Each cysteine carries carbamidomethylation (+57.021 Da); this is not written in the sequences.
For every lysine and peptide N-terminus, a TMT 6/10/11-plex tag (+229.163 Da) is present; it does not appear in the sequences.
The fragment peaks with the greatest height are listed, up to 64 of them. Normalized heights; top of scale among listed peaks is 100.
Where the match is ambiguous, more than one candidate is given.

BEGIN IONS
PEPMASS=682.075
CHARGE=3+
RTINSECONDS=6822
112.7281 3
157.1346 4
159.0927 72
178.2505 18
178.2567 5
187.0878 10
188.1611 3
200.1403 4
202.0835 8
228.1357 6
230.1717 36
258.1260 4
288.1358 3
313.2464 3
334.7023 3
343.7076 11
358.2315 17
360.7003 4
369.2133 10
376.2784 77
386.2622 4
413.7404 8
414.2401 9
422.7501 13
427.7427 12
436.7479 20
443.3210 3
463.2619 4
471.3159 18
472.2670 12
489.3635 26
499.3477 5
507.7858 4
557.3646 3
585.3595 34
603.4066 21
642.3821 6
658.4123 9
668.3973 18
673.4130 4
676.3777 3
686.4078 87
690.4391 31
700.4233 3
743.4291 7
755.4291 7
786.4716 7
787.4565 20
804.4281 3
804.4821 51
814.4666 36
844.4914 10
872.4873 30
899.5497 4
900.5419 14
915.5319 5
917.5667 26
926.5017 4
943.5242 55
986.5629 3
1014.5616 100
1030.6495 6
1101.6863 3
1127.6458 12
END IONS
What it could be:
  QINTWAAILNSNIK (high)
PTMs: only the fixed ones; Elemental formula: C87[13C]8H156N22[15N]2O25; Calculated mass: 2043.1883 Da; Backbone bonds with an ion: 13 of 13; Measured neutral mass: 2043.203 Da; Order not shown by the fragments: none
Ions assigned: 159.0927 is W immonium, 200.1403 is int. IN-CO, 202.0835 is int. NS, 228.1357 is int. IN, 230.1717 is intact tag, 258.1260 is int. WA, 288.1358 is int. TW, 358.2315 is b1, 376.2784 is y1, 443.3210 is a2, 471.3159 is b2, 489.3635 is y2, 557.3646 is a3, 585.3595 is b3, 603.4066 is y3, 658.4123 is a4, 668.3973 is b4-H2O, 673.4130 is y4-NH3, 686.4078 is b4, 690.4391 is y4, 786.4716 is y5-H2O, 787.4565 is y12^2, 804.4821 is y5, 844.4914 is a5, 872.4873 is b5, 899.5497 is y6-H2O, 900.5419 is y6-NH3, 915.5319 is a6, 917.5667 is y6, 926.5017 is b6-NH3, 943.5242 is b6, 986.5629 is a7, 1014.5616 is b7, 1030.6495 is y7, 1101.6863 is y8, 1127.6458 is b8

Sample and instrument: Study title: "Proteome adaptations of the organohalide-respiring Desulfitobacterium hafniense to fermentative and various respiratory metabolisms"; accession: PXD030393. Origin (species): Desulfitobacterium hafniense DCB-2. Recorded for this sample: strain: DCB-2; material: cells; extract: OFF-Gel peptide fraction; fraction: 12. Cleaved with trypsin. Instrument used: Orbitrap Fusion Lumos. Fragmentation used: HCD.